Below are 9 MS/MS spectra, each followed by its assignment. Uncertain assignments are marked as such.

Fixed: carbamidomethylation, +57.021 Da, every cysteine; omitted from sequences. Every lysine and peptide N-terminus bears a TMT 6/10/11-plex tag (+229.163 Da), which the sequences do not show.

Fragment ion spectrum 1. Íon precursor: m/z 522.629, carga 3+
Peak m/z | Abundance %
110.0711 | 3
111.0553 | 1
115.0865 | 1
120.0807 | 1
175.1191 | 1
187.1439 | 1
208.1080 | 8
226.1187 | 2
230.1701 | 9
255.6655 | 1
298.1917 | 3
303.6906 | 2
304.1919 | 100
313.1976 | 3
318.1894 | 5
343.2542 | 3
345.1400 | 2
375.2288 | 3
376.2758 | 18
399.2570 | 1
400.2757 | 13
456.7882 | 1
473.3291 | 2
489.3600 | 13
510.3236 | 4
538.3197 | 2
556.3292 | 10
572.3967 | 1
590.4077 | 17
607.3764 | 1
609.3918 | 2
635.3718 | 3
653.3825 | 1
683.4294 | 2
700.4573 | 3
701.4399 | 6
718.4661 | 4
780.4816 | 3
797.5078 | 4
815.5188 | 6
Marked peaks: 376.2758 [y1 +K]; 489.3600 [y2 +L]; 590.4077 [y3 +T]; 718.4661 [y4 +Q]; 815.5188 [y5 +P]; 456.7882 [y6^2 +P]; 343.2542 [b1 +L]; 400.2757 [b2 +G]; 572.3967 [y3-18]; 700.4573 [y4-18]; 701.4399 [y4-17]; 797.5078 [y5-18]; 399.2570 [y5-18^2]; 556.3292 [b4-98]; 653.3825 [b5-98]; 230.1701 [intact tag]
ID: LGSS(ph)PPQTLK (prob. 90%); or LGS(ph)SPPQTLK (prob. 10%)
Formula: C61[13C]8H119N14[15N]2O22P | Intensity explained: 41% | Cleavages seen: 8 of 9 | Organism: Rattus norvegicus

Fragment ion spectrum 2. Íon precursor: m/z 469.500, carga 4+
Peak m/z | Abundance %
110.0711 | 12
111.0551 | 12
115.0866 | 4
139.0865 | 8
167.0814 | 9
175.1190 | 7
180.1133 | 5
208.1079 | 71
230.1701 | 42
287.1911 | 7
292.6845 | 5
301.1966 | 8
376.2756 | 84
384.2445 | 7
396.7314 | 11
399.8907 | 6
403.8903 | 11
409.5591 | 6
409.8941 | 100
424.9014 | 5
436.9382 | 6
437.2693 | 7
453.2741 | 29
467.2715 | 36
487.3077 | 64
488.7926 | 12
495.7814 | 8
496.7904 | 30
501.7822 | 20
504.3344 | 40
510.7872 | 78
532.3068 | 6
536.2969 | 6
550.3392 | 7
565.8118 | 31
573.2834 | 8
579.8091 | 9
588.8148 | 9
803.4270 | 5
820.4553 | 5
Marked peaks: 376.2756 [y1 +K]; 504.3344 [y2 +Q]; 301.1966 [y3^2 +P]; 820.4553 [b5]; 467.2715 [b6^2 +I]; 487.3077 [y2-17]; 292.6845 [y3-17^2]; 532.3068 [b2-17]; 803.4270 [b5-17]; 501.7822 [b7-98^2]; 588.8148 [b9-98^2]; 230.1701 [intact tag]
ID: RYPSSIS(ph)SSPQK (prob. 50%); or RYPSSISSS(ph)PQK (prob. 40%); or RYPSSISS(ph)SPQK (prob. 10%)

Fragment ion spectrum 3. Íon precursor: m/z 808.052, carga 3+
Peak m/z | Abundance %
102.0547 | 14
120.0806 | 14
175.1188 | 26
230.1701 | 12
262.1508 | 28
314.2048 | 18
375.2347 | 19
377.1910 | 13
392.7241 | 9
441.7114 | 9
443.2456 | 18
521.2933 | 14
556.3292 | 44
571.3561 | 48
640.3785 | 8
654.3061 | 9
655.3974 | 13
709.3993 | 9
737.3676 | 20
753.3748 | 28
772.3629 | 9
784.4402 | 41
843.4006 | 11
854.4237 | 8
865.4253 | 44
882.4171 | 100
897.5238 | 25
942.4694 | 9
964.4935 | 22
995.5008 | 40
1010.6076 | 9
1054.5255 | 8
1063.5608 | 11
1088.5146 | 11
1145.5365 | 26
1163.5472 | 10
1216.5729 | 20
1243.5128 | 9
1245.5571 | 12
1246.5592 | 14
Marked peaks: 175.1188 [y1 +R]; 262.1508 [y2 +S]; 375.2347 [y3 +L]; 571.3561 [y5 +PV]; 1243.5128 [y12]; 654.3061 [b4]; 753.3748 [b5 +V]; 882.4171 [b6 +E]; 995.5008 [b7 +L]; 640.3785 [y6-98]; 1088.5146 [y11-98]; 1145.5365 [y12-98]; 1216.5729 [y13-98]; 443.2456 [b3-98]; 556.3292 [b4-98]; 655.3974 [b5-98]; 784.4402 [b6-98]; 897.5238 [b7-98]; 1010.6076 [b8-98]; 854.4237 [a6]; 102.0547 [immonium E]; 230.1701 [intact tag]
ID: SGS(ph)IVELLAGGGSSCS(ph)PVLSR (prob. 55%); or S(ph)GSIVELLAGGGSSCS(ph)PVLSR (prob. 35%)
Organism: Rattus norvegicus

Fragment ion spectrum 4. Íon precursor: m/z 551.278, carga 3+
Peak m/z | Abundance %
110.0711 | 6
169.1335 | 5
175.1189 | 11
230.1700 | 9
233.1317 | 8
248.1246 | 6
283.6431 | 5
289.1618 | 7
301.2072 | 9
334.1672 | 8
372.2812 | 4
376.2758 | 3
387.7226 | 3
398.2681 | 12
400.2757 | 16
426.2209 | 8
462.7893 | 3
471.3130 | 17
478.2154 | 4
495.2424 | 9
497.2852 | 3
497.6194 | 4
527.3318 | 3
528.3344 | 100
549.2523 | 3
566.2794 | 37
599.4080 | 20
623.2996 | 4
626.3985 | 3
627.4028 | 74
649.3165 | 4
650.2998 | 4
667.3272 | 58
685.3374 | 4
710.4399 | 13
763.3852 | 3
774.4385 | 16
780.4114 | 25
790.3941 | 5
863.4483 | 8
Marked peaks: 175.1189 [y1 +R]; 289.1618 [y2 +N]; 426.2209 [y3 +H]; 301.2072 [b1 +A]; 400.2757 [b2 +V]; 471.3130 [b3 +A]; 528.3344 [b4 +G]; 627.4028 [b5 +V]; 774.4385 [b6 +M(ox)]; 495.2424 [y4-98]; 248.1246 [y4-98^2]; 566.2794 [y5-98]; 283.6431 [y5-98^2]; 667.3272 [y6-98]; 334.1672 [y6-98^2]; 780.4114 [y7-98]; 710.4399 [b6-64]; 372.2812 [a2]; 599.4080 [a5]; 110.0711 [immonium H]; 230.1700 [intact tag]
ID: AVAGVM(ox)ITAS(ph)HNR (prob. 99%)
Formula: C63[13C]4H116N20[15N]O23PS | Intensity explained: 84% | Cleavages seen: 9 of 12 | Organism: Rattus norvegicus

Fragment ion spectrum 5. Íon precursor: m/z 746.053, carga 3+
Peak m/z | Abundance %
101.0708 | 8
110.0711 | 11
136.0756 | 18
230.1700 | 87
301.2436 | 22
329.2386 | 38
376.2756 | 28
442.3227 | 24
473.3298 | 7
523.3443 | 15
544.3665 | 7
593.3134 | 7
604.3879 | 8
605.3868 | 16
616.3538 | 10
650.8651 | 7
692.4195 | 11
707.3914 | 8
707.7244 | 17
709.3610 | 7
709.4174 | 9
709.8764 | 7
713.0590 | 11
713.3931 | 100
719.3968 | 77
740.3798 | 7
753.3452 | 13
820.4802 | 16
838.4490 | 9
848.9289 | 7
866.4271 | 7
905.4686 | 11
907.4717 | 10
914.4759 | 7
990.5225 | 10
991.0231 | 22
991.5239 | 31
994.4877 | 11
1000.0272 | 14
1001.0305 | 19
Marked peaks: 376.2756 [y1 +K]; 523.3443 [y2 +F]; 838.4490 [y5 +EGE]; 329.2386 [b1 +V]; 442.3227 [b2 +I]; 605.3868 [b3 +Y]; 692.4195 [b4 +S]; 820.4802 [b5 +Q]; 616.3538 [b9^2]; 907.4717 [y6-98]; 848.9289 [y13-98^2]; 905.4686 [y14-98^2]; 650.8651 [b10-98^2]; 301.2436 [a1]; 713.3931 [prec-98^3]; 740.3798 [prec-17^3]; 101.0708 [immonium Q]; 136.0756 [immonium Y]; 230.1700 [intact tag]
ID: VIYSQPSARS(ph)EGEFK (prob. 95%)
Formula: C91[13C]8H157N22[15N]2O32P | Intensity explained: 59% | Cleavages seen: 9 of 14

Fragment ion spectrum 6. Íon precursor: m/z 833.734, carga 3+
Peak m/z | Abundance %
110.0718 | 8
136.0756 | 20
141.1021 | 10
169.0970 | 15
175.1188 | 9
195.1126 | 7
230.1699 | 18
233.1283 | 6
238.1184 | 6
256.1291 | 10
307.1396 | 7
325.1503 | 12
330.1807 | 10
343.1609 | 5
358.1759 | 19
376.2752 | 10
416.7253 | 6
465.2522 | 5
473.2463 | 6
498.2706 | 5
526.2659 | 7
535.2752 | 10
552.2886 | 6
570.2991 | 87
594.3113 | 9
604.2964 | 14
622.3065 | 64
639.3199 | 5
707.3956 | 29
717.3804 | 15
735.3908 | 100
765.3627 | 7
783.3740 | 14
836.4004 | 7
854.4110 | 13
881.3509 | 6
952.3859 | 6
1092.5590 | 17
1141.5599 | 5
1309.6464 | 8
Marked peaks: 175.1188 [y1 +R]; 473.2463 [y5]; 570.2991 [y6 +P]; 881.3509 [y9 +GSS(ph)]; 952.3859 [y10 +A]; 535.2752 [b3 +SMS]; 622.3065 [b4 +S]; 735.3908 [b5 +I]; 1092.5590 [b8 +PPY]; 552.2886 [y6-18]; 639.3199 [y7-98]; 783.3740 [y9-98]; 854.4110 [y10-98]; 1141.5599 [y13-98]; 1309.6464 [y15-98]; 604.2964 [b4-18]; 717.3804 [b5-18]; 594.3113 [a4]; 707.3956 [a5]; 141.1021 [int(PA-28)]; 169.0970 [int(PA)]; 195.1126 [int(PP)]; 238.1184 [int(PAS-18)]; 256.1291 [int(PAS)]; 343.1609 [int(PASS)]; 358.1759 [int(PPY)]; 526.2659 [int(PPYPA)]; 136.0756 [immonium Y]; 230.1699 [intact tag]
ID: SMSSIPPYPASSLAGSS(ph)PPGSGR (prob. 98%)
Formula: C101[13C]4H169N27[15N]O38PS | Intensity explained: 87% | Cleavages seen: 9 of 22

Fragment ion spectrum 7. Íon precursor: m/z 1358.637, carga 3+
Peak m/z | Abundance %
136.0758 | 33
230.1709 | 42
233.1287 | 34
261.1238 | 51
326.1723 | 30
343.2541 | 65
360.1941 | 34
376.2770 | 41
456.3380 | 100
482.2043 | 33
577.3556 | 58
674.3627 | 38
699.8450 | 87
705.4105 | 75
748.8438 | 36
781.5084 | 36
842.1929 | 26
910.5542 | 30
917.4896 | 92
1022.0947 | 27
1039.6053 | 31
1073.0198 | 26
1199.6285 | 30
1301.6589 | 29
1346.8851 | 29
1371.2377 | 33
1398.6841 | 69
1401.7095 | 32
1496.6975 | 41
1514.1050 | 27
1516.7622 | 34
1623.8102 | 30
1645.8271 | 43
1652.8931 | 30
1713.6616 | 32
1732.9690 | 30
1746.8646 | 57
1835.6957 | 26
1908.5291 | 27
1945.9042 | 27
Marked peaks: 376.2770 [y1 +K]; 577.3556 [y4 +GGS]; 705.4105 [y6 +GA]; 917.4896 [y8 +PD]; 1496.6975 [y15]; 748.8438 [y15^2]; 343.2541 [b1 +L]; 456.3380 [b2 +I]; 781.5084 [b5 +PLD]; 910.5542 [b6 +E]; 1039.6053 [b7 +E]; 1199.6285 [b8 +C]; 1401.7095 [b10 +AM]; 1516.7622 [b11 +D]; 1301.6589 [y14-98]; 1398.6841 [y15-98]; 699.8450 [y15-98^2]; 233.1287 [int(PY-28)]; 261.1238 [int(PY)]; 326.1723 [int(PLD)]; 360.1941 [int(PYV)]; 136.0758 [immonium Y]; 230.1709 [intact tag]
ID: LIPLDEECAMDETPYVETLEPGGSGGS(ph)PDGAGGSK (prob. 75%); or LIPLDEECAMDETPYVETLEPGGS(ph)GGSPDGAGGSK (prob. 15%)
Organism: Rattus norvegicus

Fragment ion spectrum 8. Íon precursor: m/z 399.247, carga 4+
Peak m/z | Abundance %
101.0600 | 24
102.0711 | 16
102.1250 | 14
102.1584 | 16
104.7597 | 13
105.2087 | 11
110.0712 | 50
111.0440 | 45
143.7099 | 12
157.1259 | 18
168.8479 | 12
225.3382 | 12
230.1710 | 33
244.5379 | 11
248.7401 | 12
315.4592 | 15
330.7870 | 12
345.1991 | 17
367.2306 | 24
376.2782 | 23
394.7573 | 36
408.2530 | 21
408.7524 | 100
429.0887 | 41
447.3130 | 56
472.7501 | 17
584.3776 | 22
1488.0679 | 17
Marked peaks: 376.2782 [y1 +K]; 447.3130 [y2 +A]; 584.3776 [y3 +H]; 345.1991 [b1 +D]; 408.7524 [b3^2 +NK]; 110.0712 [immonium H]; 230.1710 [intact tag]
ID: DNKPPHAK (prob. 85%); or something unlisted (prob. 15%)
Formula: C63[13C]12H123N16[15N]3O18 | Intensity explained: 43% | Cleavages seen: 5 of 7 | Organism: Rattus norvegicus

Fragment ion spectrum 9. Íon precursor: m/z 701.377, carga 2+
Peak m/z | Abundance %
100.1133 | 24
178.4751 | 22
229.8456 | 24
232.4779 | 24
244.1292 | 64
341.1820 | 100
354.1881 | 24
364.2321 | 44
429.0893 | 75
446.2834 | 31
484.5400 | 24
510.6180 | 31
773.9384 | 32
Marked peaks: no assignments
ID: unidentified

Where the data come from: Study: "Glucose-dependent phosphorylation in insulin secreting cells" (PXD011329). The origin of the sample is Rattus norvegicus. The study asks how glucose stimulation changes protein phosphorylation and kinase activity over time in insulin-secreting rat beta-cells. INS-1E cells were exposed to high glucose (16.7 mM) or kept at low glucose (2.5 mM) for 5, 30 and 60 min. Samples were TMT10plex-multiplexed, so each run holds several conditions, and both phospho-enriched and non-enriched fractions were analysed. Enzyme used for proteolysis: trypsin. Spectra were acquired on LTQ Orbitrap Elite.